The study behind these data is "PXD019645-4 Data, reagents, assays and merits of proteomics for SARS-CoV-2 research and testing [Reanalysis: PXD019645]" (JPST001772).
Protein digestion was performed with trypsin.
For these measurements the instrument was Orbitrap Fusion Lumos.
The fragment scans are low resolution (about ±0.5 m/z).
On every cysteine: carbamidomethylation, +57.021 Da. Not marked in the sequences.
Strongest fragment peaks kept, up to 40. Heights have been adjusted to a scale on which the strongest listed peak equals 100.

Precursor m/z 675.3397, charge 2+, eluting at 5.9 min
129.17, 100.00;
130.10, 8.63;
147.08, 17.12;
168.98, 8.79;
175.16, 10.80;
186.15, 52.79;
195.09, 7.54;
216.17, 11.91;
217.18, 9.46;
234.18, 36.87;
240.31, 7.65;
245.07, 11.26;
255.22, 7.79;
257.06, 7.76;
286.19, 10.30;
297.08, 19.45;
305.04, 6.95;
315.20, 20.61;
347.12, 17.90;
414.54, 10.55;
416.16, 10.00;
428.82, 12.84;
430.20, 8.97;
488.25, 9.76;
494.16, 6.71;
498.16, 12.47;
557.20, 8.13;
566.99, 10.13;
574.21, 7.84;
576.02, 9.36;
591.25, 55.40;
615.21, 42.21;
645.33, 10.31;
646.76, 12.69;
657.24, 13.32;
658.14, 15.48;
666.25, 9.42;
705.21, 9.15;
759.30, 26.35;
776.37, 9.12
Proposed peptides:
- GKEGSDANPFLSK - firm
Modifications: none
Formula: C58H92N16O21
Calculated mass: 1348.6623 Da
Matched intensity: 64%
Bonds covered: 10 of 12
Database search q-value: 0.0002
Interpreted peaks:
147.08	y1 +K
234.18	y2 +S
347.12	y3 +L
494.16	y4 +F
591.25	y5 +P
776.37	y7 +AN
646.76	y12++
186.15	b2 +GK
315.20	b3 +E
574.21	b6 +GSD
645.33	b7 +A
759.30	b8 +N
428.82	b9++ +P
129.17	y1-H2O
216.17	y2-H2O
297.08	b3-H2O
557.20	b6-NH3
666.25	precursor-H2O++